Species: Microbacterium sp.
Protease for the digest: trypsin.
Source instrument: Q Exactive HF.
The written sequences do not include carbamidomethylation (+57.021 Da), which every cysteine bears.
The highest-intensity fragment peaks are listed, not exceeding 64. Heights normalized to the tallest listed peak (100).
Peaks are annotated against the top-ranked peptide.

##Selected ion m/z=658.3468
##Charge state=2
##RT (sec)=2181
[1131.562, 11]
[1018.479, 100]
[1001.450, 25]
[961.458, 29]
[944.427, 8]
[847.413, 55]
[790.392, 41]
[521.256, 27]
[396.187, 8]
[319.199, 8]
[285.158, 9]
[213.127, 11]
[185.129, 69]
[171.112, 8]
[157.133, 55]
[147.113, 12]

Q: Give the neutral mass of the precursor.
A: 1314.679 Da. Working: subtract the proton mass 1.00728 from the m/z, then multiply by 2.

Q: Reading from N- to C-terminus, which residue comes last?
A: K = lysine.

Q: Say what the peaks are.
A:
147.113  y1
157.133  a2
171.112  internal IG
185.129  b2
319.199  y3
521.256  y5
790.392  y8
847.413  y9
944.427  y10-NH3
961.458  y10
1001.450  y11-NH3
1018.479  y11
1131.562  y12

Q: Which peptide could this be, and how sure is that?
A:
  LAIGNGPTASDTAK | 99%

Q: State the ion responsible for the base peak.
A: The signal at m/z 1018.479 is annotated y11: the last 11 residues (GNGPTASDTAK), charge 1+.